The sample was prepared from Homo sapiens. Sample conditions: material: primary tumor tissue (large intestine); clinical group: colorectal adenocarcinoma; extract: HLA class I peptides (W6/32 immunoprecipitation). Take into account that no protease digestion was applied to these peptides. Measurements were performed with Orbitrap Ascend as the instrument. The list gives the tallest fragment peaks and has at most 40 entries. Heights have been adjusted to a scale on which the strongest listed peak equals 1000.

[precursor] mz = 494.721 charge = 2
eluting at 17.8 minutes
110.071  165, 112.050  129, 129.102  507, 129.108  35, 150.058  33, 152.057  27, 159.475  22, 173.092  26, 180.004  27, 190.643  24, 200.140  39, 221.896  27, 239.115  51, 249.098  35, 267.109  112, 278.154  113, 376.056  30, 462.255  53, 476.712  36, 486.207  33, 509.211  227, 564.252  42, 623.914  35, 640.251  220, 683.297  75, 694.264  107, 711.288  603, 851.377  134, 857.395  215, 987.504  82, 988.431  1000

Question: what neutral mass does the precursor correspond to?
987.427 Da, from (m/z − 1.00728) × 2.

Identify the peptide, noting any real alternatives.
HEQNMAKM
Estimated confidence: 0.99
Lower-ranked matches: n/a

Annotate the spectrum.
m/z 988.431: parent
m/z 711.288: b6
m/z 509.211: b4
m/z 640.251: b5
m/z 110.071: immonium H
m/z 851.377: y7
m/z 278.154: y2
m/z 267.109: b2
m/z 694.264: b6-NH3
m/z 683.297: a6
m/z 239.115: a2
m/z 200.140: AK internal
m/z 249.098: b2-H2O
m/z 150.058: y1
m/z 486.207: parent-NH3^2+

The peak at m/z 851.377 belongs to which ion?
The peak at m/z 851.377 belongs to y7, i.e. the last 7 residues (EQNMAKM), charge 1+.

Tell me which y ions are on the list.
y1, y2 and y7.

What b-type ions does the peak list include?
b2, b4, b5 and b6.